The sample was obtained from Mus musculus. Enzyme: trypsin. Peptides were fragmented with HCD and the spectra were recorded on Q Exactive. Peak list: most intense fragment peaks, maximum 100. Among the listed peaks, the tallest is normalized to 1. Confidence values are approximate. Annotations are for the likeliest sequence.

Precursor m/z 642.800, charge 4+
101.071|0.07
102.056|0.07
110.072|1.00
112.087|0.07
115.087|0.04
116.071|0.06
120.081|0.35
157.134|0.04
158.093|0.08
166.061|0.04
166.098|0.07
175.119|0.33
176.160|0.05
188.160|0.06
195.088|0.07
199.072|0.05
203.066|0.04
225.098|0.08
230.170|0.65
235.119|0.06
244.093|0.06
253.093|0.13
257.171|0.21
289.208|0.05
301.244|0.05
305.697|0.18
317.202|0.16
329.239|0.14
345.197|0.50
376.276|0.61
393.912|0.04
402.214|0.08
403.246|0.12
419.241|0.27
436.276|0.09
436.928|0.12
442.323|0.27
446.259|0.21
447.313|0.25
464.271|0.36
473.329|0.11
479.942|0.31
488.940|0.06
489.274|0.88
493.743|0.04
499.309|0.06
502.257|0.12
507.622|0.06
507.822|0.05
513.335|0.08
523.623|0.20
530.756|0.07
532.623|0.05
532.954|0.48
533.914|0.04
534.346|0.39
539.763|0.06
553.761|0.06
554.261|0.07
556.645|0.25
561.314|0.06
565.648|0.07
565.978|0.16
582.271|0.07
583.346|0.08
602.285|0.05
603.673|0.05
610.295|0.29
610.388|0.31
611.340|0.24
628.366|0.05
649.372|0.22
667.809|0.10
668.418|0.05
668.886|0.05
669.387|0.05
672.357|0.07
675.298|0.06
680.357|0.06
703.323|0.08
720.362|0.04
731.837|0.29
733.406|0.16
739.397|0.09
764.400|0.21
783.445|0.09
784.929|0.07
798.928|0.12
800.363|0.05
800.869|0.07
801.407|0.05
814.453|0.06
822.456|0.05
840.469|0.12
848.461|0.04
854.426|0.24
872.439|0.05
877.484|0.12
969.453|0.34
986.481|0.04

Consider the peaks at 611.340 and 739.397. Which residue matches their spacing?
gap=128.057; residue=glutamine (Q); residue mass=128.059

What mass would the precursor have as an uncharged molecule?
Evaluating 4 × (m/z − 1.00728) gives 2567.171 Da.

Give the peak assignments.
Q immonium = 101.071, E immonium = 102.056, H immonium = 110.072, R-NH3 immonium = 112.087, F immonium = 120.081, y1-NH3+ = 158.093, y1+ = 175.119, whole tag = 230.170, internal-GAD = 244.093, a1+ = 289.208, b1+ = 317.202, y5++ = 345.197, y3-NH3+ = 402.214, y3+ = 419.241, a2+ = 436.276, b2-H2O+ = 446.259, b2+ = 464.271, y8-NH3++ = 493.743, y8++ = 502.257, y14+++ = 533.914, b7++ = 553.761, b7++ isotope = 554.261, b8++ = 582.271, a3+ = 583.346, y10++ = 610.295, b3+ = 611.340, y11++ = 667.809, y5-NH3+ = 672.357, b10++ = 675.298, y12++ = 703.323, y13++ = 731.837, b4+ = 739.397, y14++ = 800.363, y14++ isotope = 800.869, y6-NH3+ = 801.407, b5+ = 854.426, y7-NH3+ = 872.439, b6+ = 969.453, y8-NH3+ = 986.481

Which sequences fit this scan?
[TMT6plex]-SFFQDDHGADSENAENRPFR
Conf.: 99%

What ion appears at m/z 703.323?
m/z 703.323, ion y12++, the last 12 residues (ADSENAENRPFR), charge 2+.

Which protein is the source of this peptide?
Proline-rich coiled-coil 2B (Prrc2b, F8WHT3), residues 1291 to 1310.

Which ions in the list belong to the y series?
y1, y3, y5, y8, y10, y11, y12, y13 and y14.